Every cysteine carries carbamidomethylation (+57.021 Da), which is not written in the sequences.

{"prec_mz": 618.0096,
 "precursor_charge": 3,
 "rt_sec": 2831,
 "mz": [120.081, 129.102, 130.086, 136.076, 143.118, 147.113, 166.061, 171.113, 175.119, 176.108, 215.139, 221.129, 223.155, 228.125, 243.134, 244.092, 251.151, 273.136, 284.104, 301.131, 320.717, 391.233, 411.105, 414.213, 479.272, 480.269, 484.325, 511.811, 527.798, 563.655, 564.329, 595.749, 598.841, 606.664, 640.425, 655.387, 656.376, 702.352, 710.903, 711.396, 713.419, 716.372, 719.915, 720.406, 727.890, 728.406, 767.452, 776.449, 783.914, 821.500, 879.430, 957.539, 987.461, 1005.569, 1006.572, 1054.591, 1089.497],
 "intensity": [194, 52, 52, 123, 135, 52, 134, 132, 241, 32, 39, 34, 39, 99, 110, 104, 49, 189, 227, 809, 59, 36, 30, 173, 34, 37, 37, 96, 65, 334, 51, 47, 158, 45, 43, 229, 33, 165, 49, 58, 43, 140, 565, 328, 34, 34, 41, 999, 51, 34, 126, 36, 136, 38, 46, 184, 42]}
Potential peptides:
  YHLEISSPGIDRPLVR | 99%
Formula: C83H134N24O24
Precursor mass error: +3.6 ppm
Taxon: Brucella abortus
Identified fragments: 136.076 [Y immonium] | 143.118 [int GI-CO] | 171.113 [int GI] | 175.119 [y(1)] | 215.139 [int LE-CO] | 223.155 [int HL-CO] | 243.134 [int LE] | 251.151 [int HL] | 273.136 [a(2)] | 301.131 [b(2)] | 320.717 [y(5)(2+)] | 414.213 [b(3)] | 480.269 [y(13)(3+)] | 484.325 [y(4)] | 511.811 [y(9)(2+)] | 563.655 [y(15)(3+)] | 598.841 [y(11)(2+)] | 640.425 [y(5)] | 655.387 [y(12)(2+)] | 710.903 [y(13)-H2O(2+)] | 711.396 [y(13)-NH3(2+)] | 719.915 [y(13)(2+)] | 767.452 [y(14)-H2O(2+)] | 776.449 [y(14)(2+)]

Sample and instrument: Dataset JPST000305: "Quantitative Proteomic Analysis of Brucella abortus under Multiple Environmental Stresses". The specimen is from Brucella abortus. Experimental condition: strain: 104-M; material: cells. Enzymatic digestion was performed using trypsin. Mass spectrometer used: Q Exactive.